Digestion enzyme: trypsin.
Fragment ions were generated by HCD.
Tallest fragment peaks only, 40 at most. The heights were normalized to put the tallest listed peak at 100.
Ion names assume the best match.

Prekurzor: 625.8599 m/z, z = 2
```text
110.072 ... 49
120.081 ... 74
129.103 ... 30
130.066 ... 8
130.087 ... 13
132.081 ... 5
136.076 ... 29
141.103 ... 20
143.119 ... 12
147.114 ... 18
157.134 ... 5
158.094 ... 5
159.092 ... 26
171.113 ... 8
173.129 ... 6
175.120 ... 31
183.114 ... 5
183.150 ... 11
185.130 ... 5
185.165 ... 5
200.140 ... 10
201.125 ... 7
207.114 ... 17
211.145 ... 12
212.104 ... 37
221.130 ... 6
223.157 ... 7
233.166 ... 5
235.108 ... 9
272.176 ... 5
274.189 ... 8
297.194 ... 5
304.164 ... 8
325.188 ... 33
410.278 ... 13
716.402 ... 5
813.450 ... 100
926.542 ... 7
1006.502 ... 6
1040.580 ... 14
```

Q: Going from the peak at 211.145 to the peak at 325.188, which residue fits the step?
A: Gap 114.043: asparagine (N), residue mass 114.043.

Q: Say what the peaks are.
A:
158.09  y1-NH3
175.12  y1
183.15  a2
211.15  b2
274.19  y2
297.19  a3
325.19  b3
716.40  y6
813.45  y7
926.54  y8
1040.58  y9

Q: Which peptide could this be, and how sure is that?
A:
#1 LPNIPALEEVR, probability 99%

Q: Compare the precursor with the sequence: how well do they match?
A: The computed m/z is 625.8588; the error is therefore +1.8 ppm.

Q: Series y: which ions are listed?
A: y1, y2, y6, y7, y8 and y9.